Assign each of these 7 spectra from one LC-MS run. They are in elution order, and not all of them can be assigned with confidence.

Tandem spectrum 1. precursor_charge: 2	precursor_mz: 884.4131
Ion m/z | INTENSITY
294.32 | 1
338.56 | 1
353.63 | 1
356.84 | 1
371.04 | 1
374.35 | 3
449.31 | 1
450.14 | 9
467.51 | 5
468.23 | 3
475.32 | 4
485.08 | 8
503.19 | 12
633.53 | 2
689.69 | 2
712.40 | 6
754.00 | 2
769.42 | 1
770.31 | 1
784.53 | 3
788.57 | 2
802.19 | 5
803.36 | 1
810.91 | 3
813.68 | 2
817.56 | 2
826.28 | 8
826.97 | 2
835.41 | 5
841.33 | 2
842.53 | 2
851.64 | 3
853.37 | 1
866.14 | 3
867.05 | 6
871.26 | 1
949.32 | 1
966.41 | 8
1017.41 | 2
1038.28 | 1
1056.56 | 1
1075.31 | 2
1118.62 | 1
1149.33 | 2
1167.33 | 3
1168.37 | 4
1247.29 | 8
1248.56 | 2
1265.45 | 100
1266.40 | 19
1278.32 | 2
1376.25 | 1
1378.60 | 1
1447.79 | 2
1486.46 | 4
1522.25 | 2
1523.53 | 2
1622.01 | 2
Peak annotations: {"374.35": "y3+ +QVK", "712.40": "y6+ +PQL", "966.41": "y8+ +SS[Phospho]", "1168.37": "y10+ +SD", "1265.45": "y11+ +P", "503.19": "b5+", "802.19": "b8+ +PSD", "1167.33": "y11-H3PO4+", "1248.56": "y11-NH3+", "788.57": "y14-H2O++", "485.08": "b5-H2O+", "803.36": "b8+ M+1", "1266.40": "y11+ M+1"}
Rank 1: SSQSLPSDSS[Phospho]PQLQVK
Estimated probability: 0.95
Protein's organism: Mus musculus
Neutral mass: 1766.812 Da

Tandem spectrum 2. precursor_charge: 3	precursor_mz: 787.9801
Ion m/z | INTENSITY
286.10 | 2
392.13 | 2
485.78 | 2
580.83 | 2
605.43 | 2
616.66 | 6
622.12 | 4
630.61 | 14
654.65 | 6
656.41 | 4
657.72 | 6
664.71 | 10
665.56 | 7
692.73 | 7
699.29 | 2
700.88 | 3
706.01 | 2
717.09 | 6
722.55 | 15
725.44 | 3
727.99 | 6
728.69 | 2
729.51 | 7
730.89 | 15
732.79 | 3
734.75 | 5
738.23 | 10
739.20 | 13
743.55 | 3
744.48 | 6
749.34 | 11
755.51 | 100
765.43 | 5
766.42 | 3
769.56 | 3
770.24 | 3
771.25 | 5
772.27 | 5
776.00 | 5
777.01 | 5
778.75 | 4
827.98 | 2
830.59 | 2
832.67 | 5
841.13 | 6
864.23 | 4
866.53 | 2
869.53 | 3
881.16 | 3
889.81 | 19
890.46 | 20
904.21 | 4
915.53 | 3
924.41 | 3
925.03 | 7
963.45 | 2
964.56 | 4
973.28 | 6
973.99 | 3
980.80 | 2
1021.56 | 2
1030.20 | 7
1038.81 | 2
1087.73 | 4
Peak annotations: {"605.43": "y5+", "765.43": "y6+ +C[Carbamidomethyl]", "963.45": "y8+ +VV", "664.71": "y11++ +PMH", "777.01": "y13++ +GS[Phospho]", "889.81": "y15++ +PE", "739.20": "y12-H2O++", "286.10": "b3-H2O+", "830.59": "b15-H3PO4++", "755.51": "p-H3PO4+++", "766.42": "y6+ M+1"}
Rank 1: TSDLS[Phospho]PEGS[Phospho]PMHVVC[Carbamidomethyl]SQQSR
Estimated probability: 0.99
Protein's organism: Mus musculus
Neutral mass: 2360.918 Da

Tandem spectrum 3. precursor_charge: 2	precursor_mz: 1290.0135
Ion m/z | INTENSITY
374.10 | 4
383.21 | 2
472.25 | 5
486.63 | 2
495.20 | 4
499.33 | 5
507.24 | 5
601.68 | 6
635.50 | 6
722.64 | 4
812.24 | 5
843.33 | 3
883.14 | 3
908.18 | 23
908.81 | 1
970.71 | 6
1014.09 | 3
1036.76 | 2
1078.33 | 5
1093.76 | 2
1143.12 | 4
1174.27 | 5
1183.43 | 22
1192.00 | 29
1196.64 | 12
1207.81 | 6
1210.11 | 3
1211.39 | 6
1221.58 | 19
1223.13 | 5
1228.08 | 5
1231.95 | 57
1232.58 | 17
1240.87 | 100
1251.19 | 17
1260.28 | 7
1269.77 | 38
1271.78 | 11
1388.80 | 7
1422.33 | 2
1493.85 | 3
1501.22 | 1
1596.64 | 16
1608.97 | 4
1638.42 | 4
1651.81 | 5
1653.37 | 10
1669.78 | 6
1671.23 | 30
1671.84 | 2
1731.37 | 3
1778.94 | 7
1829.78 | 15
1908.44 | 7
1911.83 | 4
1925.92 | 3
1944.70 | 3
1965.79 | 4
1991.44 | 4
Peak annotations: {"472.25": "y4+", "635.50": "y5+ +Y", "722.64": "y6+ +S", "908.18": "y8+ +GE", "1221.58": "y11+ +PTD", "1232.58": "y21++", "812.24": "b7+", "1078.33": "b9+ +EH", "1944.70": "b17+", "1669.78": "y15-H3PO4+", "1965.79": "y17-H2O+", "1183.43": "y21-H3PO4++", "843.33": "b8-H3PO4+", "1260.28": "b11-H3PO4+", "1653.37": "b14-H2O+", "1829.78": "a16+", "1240.87": "p-H3PO4++"}
Rank 1: DIAS[Phospho]ETDEHLS[Phospho]PTDGESYPVEK
Estimated probability: 0.65
Not ruled out: DIASET[Phospho]DEHLS[Phospho]PTDGESYPVEK [0.25]
Same sequence; the site is what is uncertain.
Protein's organism: Mus musculus
Neutral mass: 2578.012 Da

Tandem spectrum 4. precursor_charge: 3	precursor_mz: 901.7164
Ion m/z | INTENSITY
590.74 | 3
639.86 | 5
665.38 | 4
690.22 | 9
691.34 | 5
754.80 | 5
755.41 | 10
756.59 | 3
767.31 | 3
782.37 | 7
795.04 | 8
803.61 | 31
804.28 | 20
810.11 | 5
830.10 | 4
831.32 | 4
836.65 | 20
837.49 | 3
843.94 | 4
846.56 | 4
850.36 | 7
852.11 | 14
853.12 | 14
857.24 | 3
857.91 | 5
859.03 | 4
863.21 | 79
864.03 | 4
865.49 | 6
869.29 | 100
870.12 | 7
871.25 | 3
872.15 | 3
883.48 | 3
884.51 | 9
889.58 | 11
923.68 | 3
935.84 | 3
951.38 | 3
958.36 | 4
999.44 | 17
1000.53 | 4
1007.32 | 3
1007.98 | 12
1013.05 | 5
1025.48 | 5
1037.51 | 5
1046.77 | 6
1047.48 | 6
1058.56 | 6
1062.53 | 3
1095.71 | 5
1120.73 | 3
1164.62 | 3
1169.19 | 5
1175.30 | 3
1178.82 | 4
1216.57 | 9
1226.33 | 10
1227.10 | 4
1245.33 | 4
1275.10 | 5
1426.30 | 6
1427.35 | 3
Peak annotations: {"690.22": "y8+", "999.44": "y11+ +PVL", "846.56": "y16++", "1426.30": "b12+", "853.12": "b14++ +PT[Phospho]", "1007.32": "b17++ +PVL", "884.51": "y10-H2O+", "804.28": "b14-H3PO4++", "852.11": "b15-H3PO4++", "958.36": "b17-H3PO4++", "1226.33": "y22++ or y23-H3PO4++", "869.29": "p-H3PO4+++", "691.34": "y8+ M+1", "1000.53": "y11+ M+1", "1427.35": "b12+ M+1"}
Rank 1: GPPDFS[Phospho]SDEEREPT[Phospho]PVLGSGASVGR
Estimated probability: 0.55
Not ruled out: GPPDFSS[Phospho]DEEREPT[Phospho]PVLGSGASVGR [0.35]; GPPDFS[Phospho]S[Phospho]DEEREPTPVLGSGASVGR [0.05]
Same sequence; the site is what is uncertain.
Protein's organism: Mus musculus
Neutral mass: 2702.127 Da

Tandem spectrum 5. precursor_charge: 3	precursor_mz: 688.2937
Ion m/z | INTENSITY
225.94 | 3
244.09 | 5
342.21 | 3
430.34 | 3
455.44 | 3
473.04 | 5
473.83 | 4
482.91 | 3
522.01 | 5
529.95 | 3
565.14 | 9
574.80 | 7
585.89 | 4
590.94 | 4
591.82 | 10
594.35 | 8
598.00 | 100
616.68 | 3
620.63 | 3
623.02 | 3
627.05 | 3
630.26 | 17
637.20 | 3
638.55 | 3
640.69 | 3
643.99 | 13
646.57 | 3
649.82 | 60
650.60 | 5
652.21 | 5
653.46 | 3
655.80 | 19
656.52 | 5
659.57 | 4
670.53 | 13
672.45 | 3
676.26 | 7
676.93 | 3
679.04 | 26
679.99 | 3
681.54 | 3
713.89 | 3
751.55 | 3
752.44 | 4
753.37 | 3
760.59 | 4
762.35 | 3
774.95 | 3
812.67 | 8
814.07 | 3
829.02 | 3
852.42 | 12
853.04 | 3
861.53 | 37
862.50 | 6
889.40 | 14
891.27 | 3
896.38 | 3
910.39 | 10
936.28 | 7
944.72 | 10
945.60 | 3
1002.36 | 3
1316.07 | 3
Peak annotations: {"430.34": "y3+ +WPK", "889.40": "y7+", "1002.36": "y8+ +L", "630.26": "y10++ +TR", "762.35": "y12++ +S[Phospho]P", "944.72": "y15++ +S[Phospho]PT", "342.21": "b3+ +SSS[Phospho]", "652.21": "b11++", "852.42": "y14-H2O++", "598.00": "y15-H3PO4+++", "679.04": "y11++ or b12-H2O++", "861.53": "y14++ or b15-H3PO4++", "910.39": "b15++ or b16-H3PO4++", "655.80": "p-H3PO4+++"}
Rank 1: SSS[Phospho]PTS[Phospho]PTRLEAQMWPK
Estimated probability: 0.65
Not ruled out: SSSPT[Phospho]S[Phospho]PTRLEAQMWPK [0.15]; S[Phospho]SSPTS[Phospho]PTRLEAQMWPK [0.10]
Same sequence; the site is what is uncertain.
Protein's organism: Mus musculus
Neutral mass: 2061.859 Da

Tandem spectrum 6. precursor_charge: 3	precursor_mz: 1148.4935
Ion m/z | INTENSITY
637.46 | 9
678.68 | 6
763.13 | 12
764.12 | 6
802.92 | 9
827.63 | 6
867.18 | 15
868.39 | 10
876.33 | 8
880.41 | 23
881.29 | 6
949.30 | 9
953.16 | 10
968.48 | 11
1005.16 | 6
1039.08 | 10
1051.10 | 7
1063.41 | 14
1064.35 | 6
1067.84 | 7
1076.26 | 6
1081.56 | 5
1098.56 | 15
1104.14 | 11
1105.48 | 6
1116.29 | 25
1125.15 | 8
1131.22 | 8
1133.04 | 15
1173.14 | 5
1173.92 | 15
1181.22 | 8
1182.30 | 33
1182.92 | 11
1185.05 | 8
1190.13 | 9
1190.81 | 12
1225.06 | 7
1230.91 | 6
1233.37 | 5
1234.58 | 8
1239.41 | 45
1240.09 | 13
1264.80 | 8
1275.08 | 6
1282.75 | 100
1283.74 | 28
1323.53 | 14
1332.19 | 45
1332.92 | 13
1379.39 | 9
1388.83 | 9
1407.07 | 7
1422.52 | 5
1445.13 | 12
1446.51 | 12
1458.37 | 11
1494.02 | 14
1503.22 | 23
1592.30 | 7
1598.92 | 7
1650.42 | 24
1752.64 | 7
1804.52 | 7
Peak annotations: {"876.33": "y14++", "1005.16": "y17++ +SAV", "1182.30": "y20++ +PEQ", "1239.41": "y21++ +N", "1282.75": "y22++ +S", "1332.19": "y23++ +V", "1388.83": "y24++ +I", "1446.51": "y25++ +D", "880.41": "b8+", "1081.56": "b10+ +SN", "827.63": "y14-H3PO4++", "1752.64": "y15-H3PO4+", "1133.04": "y20-H3PO4++", "1173.14": "y20-H2O++", "1190.13": "y21-H3PO4++", "1233.37": "y22-H3PO4++", "1063.41": "b10-H2O+", "1116.29": "p-H3PO4+++", "881.29": "b8+ M+1", "1064.35": "b10-H2O+ M+1"}
Rank 1: ENPVLDIVSNPEQSAVEQGDSNS[Phospho]S[Phospho]FNEHLK
Estimated probability: 0.25
Not ruled out: ENPVLDIVSNPEQSAVEQGDS[Phospho]NSS[Phospho]FNEHLK [0.20]; ENPVLDIVSNPEQSAVEQGDS[Phospho]NS[Phospho]SFNEHLK [0.20]; ENPVLDIVSNPEQS[Phospho]AVEQGDSNSS[Phospho]FNEHLK [0.10]; something unlisted [0.25]
Same sequence; the site is what is uncertain.
Neutral mass: 3442.459 Da

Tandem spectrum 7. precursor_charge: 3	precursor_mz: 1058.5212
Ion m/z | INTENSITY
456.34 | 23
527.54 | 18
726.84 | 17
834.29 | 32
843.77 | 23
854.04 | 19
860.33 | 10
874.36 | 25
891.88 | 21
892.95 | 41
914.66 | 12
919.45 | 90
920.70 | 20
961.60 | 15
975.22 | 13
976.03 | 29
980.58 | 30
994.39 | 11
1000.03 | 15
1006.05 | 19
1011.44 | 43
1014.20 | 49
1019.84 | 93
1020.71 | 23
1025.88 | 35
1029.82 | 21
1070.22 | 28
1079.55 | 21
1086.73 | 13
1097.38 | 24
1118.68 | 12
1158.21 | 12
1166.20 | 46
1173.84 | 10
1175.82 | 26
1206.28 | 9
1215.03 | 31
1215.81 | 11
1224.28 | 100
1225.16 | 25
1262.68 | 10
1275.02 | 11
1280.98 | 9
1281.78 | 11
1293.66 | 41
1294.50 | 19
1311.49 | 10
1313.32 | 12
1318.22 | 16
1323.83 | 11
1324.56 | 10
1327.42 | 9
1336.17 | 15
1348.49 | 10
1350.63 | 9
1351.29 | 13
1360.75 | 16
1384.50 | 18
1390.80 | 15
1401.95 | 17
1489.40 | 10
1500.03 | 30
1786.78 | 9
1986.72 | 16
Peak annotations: {"456.34": "y4+", "527.54": "y5+ +A", "919.45": "y9+", "1086.73": "y10+ +S[Phospho]", "843.77": "y16++", "891.88": "y17++ +P", "1097.38": "y20++ +PFS[Phospho]", "1175.82": "y21++ +R", "1224.28": "y22++ +P", "1280.98": "y23++ +I", "980.58": "b9+", "994.39": "b18++", "1324.56": "b24++", "1500.03": "b28++", "1000.03": "y19-H3PO4++", "1336.17": "y24-H2O++", "1293.66": "b12-H3PO4+", "1390.80": "b13-H3PO4+", "1275.02": "b24-H3PO4++", "1350.63": "b25-H2O++", "1025.88": "p-H3PO4+++", "1294.50": "b12-H3PO4+ M+1"}
Rank 1: LSGINEIPRPFS[Phospho]PPVTSNTS[Phospho]PPPTAPLAR
Estimated probability: 0.70
Not ruled out: LSGINEIPRPFSPPVTS[Phospho]NTS[Phospho]PPPTAPLAR [0.10]; LSGINEIPRPFSPPVT[Phospho]SNTS[Phospho]PPPTAPLAR [0.05]
Same sequence; the site is what is uncertain.
Protein's organism: Mus musculus
Neutral mass: 3172.542 Da

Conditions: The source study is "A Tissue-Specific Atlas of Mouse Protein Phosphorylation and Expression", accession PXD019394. Source organism: Mus musculus. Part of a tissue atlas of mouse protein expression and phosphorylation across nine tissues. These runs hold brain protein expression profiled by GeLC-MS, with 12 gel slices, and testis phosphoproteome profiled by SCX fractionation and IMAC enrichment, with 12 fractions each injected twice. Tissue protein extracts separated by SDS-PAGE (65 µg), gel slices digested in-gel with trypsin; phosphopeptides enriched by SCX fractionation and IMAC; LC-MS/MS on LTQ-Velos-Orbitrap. Recorded for this sample: run type: fraction series; material: testis; extract: phosphopeptides, SCX-IMAC enrichment; fraction: 4. Proteins were subjected to digestion with trypsin. Fragmentation was done with CID. The fragment scans are low resolution (about ±0.5 m/z).